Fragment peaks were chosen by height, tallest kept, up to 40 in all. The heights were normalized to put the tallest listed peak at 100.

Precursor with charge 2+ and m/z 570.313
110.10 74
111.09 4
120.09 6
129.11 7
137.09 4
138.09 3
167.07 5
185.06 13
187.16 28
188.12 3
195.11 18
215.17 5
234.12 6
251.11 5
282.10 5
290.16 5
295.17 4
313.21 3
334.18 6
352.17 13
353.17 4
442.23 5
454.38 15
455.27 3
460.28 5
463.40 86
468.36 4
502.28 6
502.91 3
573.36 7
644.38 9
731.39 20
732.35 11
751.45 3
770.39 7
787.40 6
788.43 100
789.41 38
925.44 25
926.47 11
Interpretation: TLHGSALFQR[+10.0083]
Confidence: 99%
Modifications: a heavy SILAC label on R10; Intensity explained: 85%; Protein match: Polyribonucleotide nucleotidyltransferase 1, mitochondrial (PNPT1, Q8TCS8); Residues: 379-388; Measured neutral mass: 1138.611 Da
Annotated peaks: 110.10 -> imm(H); 120.09 -> imm(F); 167.07 -> y1-H2O; 185.06 -> y1; 187.16 -> a2; 215.17 -> b2; 295.17 -> y2-H2O; 313.21 -> y2; 334.18 -> b3-H2O; 352.17 -> b3; 353.17 -> b3 isotope; 442.23 -> y3-H2O; 454.38 -> y8-H2O++; 460.28 -> y3; 463.40 -> y8++; 573.36 -> y4; 644.38 -> y5; 731.39 -> y6; 732.35 -> y6 isotope; 770.39 -> y7-H2O; 788.43 -> y7; 789.41 -> y7 isotope; 925.44 -> y8; 926.47 -> y8 isotope

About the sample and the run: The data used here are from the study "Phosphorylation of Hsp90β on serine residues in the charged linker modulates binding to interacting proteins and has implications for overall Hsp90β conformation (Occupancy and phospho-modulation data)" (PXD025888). Species of origin: Homo sapiens. Mass spectrometer: Orbitrap Fusion. Low-resolution MS/MS; allow 0.5 m/z on fragment masses.